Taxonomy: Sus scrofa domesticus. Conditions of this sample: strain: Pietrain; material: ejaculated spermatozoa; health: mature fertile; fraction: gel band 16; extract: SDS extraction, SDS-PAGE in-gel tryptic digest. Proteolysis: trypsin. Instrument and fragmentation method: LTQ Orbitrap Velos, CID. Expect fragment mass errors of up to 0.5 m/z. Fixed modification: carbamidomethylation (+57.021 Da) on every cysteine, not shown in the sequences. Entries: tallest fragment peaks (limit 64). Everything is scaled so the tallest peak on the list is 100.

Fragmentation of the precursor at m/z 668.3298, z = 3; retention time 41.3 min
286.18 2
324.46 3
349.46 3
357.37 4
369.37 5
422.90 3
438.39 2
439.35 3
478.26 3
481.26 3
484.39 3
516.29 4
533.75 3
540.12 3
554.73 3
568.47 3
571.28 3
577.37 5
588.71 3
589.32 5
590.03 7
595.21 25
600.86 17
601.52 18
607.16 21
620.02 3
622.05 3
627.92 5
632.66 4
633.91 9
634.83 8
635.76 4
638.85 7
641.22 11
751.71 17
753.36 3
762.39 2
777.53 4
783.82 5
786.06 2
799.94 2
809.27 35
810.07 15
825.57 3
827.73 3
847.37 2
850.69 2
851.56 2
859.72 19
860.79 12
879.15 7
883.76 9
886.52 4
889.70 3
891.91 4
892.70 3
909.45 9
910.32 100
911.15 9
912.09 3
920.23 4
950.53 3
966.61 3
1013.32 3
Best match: ALTTN[Deamidated]CVWTIEM[Oxidation]KPGHK - 0.75 / something unlisted - 0.25
Neutral mass: 2001.968 Da
Marked peaks:
mz,ion
286.18,b3
438.39,y4
478.26,y8++
607.16,y15+++
751.71,y12++
809.27,y13++
859.72,y14++
910.32,y15++
966.61,y16++